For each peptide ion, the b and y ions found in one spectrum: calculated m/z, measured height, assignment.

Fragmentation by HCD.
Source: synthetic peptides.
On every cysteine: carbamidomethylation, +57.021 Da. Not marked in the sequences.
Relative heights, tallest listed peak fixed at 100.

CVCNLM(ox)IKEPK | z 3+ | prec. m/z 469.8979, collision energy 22
147.113 4.25 <y1>
244.166 34.03 <y2>
260.106 14.89 <b2>
420.137 2.13 <b3>
437.757 4.25 <y7^2>
494.778 10.64 <y8^2>
574.794 100.00 <y9^2>
582.764 21.28 <b9^2>
614.387 4.25 <y5>
624.328 10.64 <y10^2>
794.299 2.13 <b6>

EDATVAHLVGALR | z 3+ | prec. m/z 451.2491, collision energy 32
175.119 20.00 <y1>
245.077 10.00 <b2>
288.203 6.00 <y2>
359.240 4.00 <y3>
383.240 89.99 <y7^2>
416.262 79.98 <y4>
418.759 64.01 <y8^2>
468.293 43.99 <y9^2>
515.330 99.02 <y5>
518.817 39.99 <y10^2>
554.335 20.00 <y11^2>
611.849 6.00 <y12^2>
628.414 100.00 <y6>
765.473 27.00 <y7>
836.510 22.00 <y8>
935.578 3.00 <y9>

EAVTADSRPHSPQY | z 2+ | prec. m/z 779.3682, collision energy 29
182.081 1.03 <y1>
201.087 76.27 <b2>
300.155 21.66 <b3>
310.140 13.40 <y2>
401.203 10.31 <b4>
407.193 100.00 <y3>
472.240 3.09 <b5>
486.238 6.19 <y8^2>
494.225 27.83 <y4>
532.760 3.09 <b10^2>
543.752 2.06 <y9^2>
576.276 7.21 <b11^2>
579.270 6.19 <y10^2>
587.267 6.19 <b6>
624.802 7.21 <b12^2>
629.794 32.98 <y11^2>
631.283 3.09 <y5>
679.328 29.91 <y12^2>
688.831 41.24 <b13^2>
714.847 9.28 <y13^2>
728.336 20.62 <y6>
830.400 29.91 <b8>
884.437 8.25 <y7>
971.469 44.34 <y8>
1064.512 35.06 <b10>
1086.496 38.13 <y9>
1151.544 57.71 <b11>
1157.533 47.41 <y10>
1258.581 72.17 <y11>
1357.650 9.28 <y12>

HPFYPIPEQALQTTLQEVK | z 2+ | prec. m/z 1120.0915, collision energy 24
235.119 100.00 <b2>
246.181 6.00 <y2>
375.224 3.00 <y3>
382.187 9.00 <b3>
503.282 7.00 <y4>
545.251 21.00 <b4>
616.366 4.00 <y5>
711.364 2.00 <b12^2>
717.414 4.00 <y6>
742.901 13.00 <y13^2>
755.388 16.00 <b6>
818.462 4.00 <y7>
847.970 21.00 <y15^2>
929.501 12.00 <y16^2>
946.520 4.00 <y8>
997.505 7.00 <b17^2>
1003.036 30.00 <y17^2>
1047.039 2.00 <b18^2>
1051.562 60.99 <y18^2>
1059.604 4.00 <y9>
1109.542 3.00 <b9>
1258.700 5.00 <y11>
1293.663 2.00 <b11>
1421.721 5.00 <b12>
1484.796 41.99 <y13>
1597.880 3.00 <y14>
1694.932 34.01 <y15>
1736.901 3.00 <b15>
1857.996 14.00 <y16>

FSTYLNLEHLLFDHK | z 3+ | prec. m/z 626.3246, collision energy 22
235.108 32.50 <b2>
284.172 15.00 <y2>
546.267 2.50 <y4>
612.303 2.50 <b5>
633.336 12.50 <y10^2>
689.878 32.50 <y11^2>
771.409 35.01 <y12^2>
797.401 5.00 <b13^2>
821.933 100.00 <y13^2>
839.430 2.50 <b7>
865.449 39.99 <y14^2>

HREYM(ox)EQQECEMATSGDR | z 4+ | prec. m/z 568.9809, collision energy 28
175.119 9.00 <y1>
217.603 1.00 <y4^2>
268.127 8.00 <y5^2>
293.640 1.00 <b4^2>
294.167 2.00 <b2>
347.167 18.01 <y3>
367.158 1.00 <b5^2>
373.494 1.00 <b8^3>
416.509 6.00 <b9^3>
431.679 2.00 <b6^2>
434.199 37.01 <y4>
469.852 2.00 <b10^3>
495.709 13.00 <b7^2>
512.866 3.00 <b11^3>
535.247 66.99 <y5>
559.738 34.01 <b8^2>
586.273 2.00 <b4>
606.284 66.02 <y6>
613.908 1.00 <b14^3>
624.259 56.98 <b9^2>
704.274 27.00 <b10^2>
737.325 26.00 <y7>
768.796 100.00 <b11^2>
834.316 22.00 <b12^2>
862.351 2.00 <b6>
866.367 7.00 <y8>
869.835 9.00 <b13^2>
990.410 5.00 <b7>
1247.511 3.00 <b9>

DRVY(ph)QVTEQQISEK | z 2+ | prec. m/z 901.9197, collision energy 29
147.113 16.00 <y1>
272.135 9.00 <b2>
276.155 13.00 <y2>
363.187 56.01 <y3>
476.271 33.01 <y4>
600.258 28.00 <b9^2>
664.288 36.01 <b10^2>
732.389 15.00 <y6>
841.360 27.00 <b6>
844.406 100.00 <y13^2>
942.408 12.00 <b7>
962.479 25.00 <y8>
1071.451 32.01 <b8>
1199.509 23.00 <b9>
1327.568 36.01 <b10>
1440.652 40.99 <b11>
1656.727 13.00 <b13>

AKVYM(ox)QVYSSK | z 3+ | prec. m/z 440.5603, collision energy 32
147.113 49.00 <y1>
200.139 25.00 <b2>
234.145 48.00 <y2>
299.208 10.00 <b3>
305.157 10.00 <b5^2>
321.177 52.00 <y3>
356.187 14.00 <y6^2>
462.271 16.00 <b4>
484.240 100.00 <y4>
511.237 6.00 <y8^2>
583.309 28.00 <y5>
587.284 6.00 <b10^2>
609.307 13.00 <b5>
711.367 11.00 <y6>
737.365 17.00 <b6>

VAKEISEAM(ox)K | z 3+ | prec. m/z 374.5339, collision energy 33
147.113 47.00 <y1>
171.113 28.91 <b2>
294.148 86.77 <y2>
299.208 6.02 <b3>
365.185 100.00 <y3>
428.250 47.00 <b4>
494.228 44.58 <y4>
511.763 8.44 <y9^2>
541.334 9.64 <b5>
581.260 83.15 <y5>
628.366 3.61 <b6>
694.344 49.39 <y6>
823.387 65.04 <y7>

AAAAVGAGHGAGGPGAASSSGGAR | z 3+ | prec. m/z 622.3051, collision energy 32
143.081 33.01 <b2>
175.119 3.00 <y1>
214.119 54.98 <b3>
285.156 46.00 <b4>
303.178 3.00 <y3>
360.199 8.00 <y4>
384.224 12.00 <b5>
441.246 2.00 <b6>
447.231 14.00 <y5>
459.225 18.99 <y11^2>
474.736 2.00 <b13^2>
487.736 2.00 <y12^2>
512.283 1.00 <b7>
516.247 11.00 <y13^2>
523.262 2.00 <b14^2>
534.263 24.00 <y6>
551.773 11.00 <b15^2>
580.276 1.00 <y15^2>
587.292 4.00 <b16^2>
621.295 56.98 <y7>
622.810 1.00 <b17^2>
648.806 17.00 <y16^2>
677.316 13.00 <y17^2>
692.332 47.00 <y8>
706.363 2.00 <b9>
712.835 10.00 <y18^2>
741.346 100.00 <y19^2>
763.385 14.00 <b10>
781.869 9.00 <b21^2>
790.880 58.98 <y20^2>
820.391 15.00 <y10>
826.398 29.00 <y21^2>
834.422 6.00 <b11>
861.917 28.00 <y22^2>
891.443 4.00 <b12>
897.435 2.00 <y23^2>
917.444 12.00 <y11>
948.465 17.00 <b13>
974.465 7.00 <y12>
1031.486 18.99 <y13>
1102.524 10.00 <y14>
1159.545 18.99 <y15>
1173.576 2.00 <b16>

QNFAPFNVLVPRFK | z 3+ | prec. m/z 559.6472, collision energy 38
147.113 4.00 <y1>
243.109 11.00 <b2>
274.171 5.00 <y4^2>
294.181 5.00 <y2>
390.177 11.00 <b3>
450.282 2.00 <y3>
461.214 17.00 <b4>
547.335 100.00 <y4>
558.267 7.00 <b5>
608.864 4.00 <y10^2>
644.382 2.00 <y11^2>
646.404 60.01 <y5>
705.336 6.00 <b6>
759.488 85.99 <y6>
819.378 7.00 <b7>
858.556 18.01 <y7>
918.447 1.00 <b8>
972.599 23.00 <y8>
1119.667 7.00 <y9>
1130.599 2.00 <b10>
1216.720 4.00 <y10>

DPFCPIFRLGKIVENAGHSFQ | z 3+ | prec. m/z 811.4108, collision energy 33
147.076 54.98 <y1>
213.087 56.98 <b2>
294.145 18.01 <y2>
360.155 68.99 <b3>
381.177 4.00 <y3>
517.250 3.00 <b8^2>
518.236 14.00 <y4>
520.186 45.00 <b4>
575.257 14.00 <y5>
615.317 2.00 <y11^2>
617.239 2.00 <b5>
646.294 8.00 <y6>
666.350 10.00 <b11^2>
722.892 12.00 <b12^2>
730.323 2.00 <b6>
760.337 13.00 <y7>
772.426 5.00 <b13^2>
778.421 4.00 <y14^2>
836.948 2.00 <b14^2>
851.955 7.00 <y15^2>
889.380 15.00 <y8>
908.497 6.00 <y16^2>
957.023 100.00 <y17^2>
988.448 14.00 <y9>
1026.528 4.00 <b18^2>
1037.039 35.01 <y18^2>
1070.044 4.00 <b19^2>
1101.532 9.00 <y10>
1110.573 18.01 <y19^2>
1143.578 2.00 <b20^2>

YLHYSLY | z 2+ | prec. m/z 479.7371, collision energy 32
182.081 100.00 <y1>
277.155 75.00 <b2>
295.165 5.00 <y2>
414.214 43.99 <b3>
577.277 12.00 <b4>
664.309 22.00 <b5>
777.393 6.00 <b6>

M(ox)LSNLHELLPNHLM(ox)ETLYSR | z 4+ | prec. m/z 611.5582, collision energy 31
175.119 5.00 <y1>
261.127 11.25 <b2>
262.151 5.00 <y2>
356.676 3.75 <b6^2>
389.194 36.25 <y9^3>
421.197 11.25 <b7^2>
425.214 16.25 <y3>
477.739 2.50 <b8^2>
538.298 16.25 <y4>
583.287 20.00 <y9^2>
623.649 23.75 <y15^3>
639.346 17.50 <y5>
640.309 11.25 <y10^2>
688.835 100.00 <y11^2>
728.369 33.74 <y18^3>
745.377 21.25 <y12^2>
766.063 3.75 <y19^3>
768.389 20.00 <y6>
801.919 17.50 <y13^2>
866.440 25.00 <y14^2>
915.424 30.00 <y7>
934.970 10.00 <y15^2>
1028.508 15.00 <y8>
1376.663 3.75 <y11>